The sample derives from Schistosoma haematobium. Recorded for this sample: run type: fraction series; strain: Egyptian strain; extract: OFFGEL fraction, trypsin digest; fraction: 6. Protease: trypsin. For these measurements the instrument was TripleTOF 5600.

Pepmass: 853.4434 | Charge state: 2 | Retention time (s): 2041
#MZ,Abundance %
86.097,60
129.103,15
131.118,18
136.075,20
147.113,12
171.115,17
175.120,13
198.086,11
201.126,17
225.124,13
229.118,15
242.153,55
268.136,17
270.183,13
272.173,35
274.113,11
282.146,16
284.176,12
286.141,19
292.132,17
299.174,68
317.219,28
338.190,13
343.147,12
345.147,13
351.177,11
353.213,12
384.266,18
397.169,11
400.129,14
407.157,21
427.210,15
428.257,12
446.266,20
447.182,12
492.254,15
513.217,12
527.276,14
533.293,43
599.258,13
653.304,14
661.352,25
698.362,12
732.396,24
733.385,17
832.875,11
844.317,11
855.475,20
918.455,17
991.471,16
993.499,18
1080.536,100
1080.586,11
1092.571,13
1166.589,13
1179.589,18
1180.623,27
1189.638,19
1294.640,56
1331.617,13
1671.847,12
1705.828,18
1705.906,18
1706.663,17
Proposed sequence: LQGLDVSNFAQSEGLK - 0.99
Modified residues: none; Calculated mass: 1704.8683 Da; Error: +2.3 ppm; Share of listed intensity explained: 52%; Bond coverage: 12 of 15; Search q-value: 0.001; Source protein: Globin-3 (GLOBIN3, A0A095C2T8); Protein positions: 51-66; Measured neutral mass: 1704.872 Da; Order not fixed by the main ion series: L1-Q2, N8-F9, G14-L15
Fragment annotation:
86.097: Imm-L/I
129.103: y1-18
147.113: y1
171.115: internal-GL
201.126: internal-LD-28
225.124: b2-17
229.118: internal-LD
242.153: b2
282.146: b3-17
286.141: internal-GLD
299.174: b3
317.219: y3
345.147: internal-QSE
428.257: y4-18
446.266: y4
527.276: b5
533.293: y5
661.352: y6
732.396: y7
993.499: y9
1080.536: y10
1179.589: y11
1294.640: y12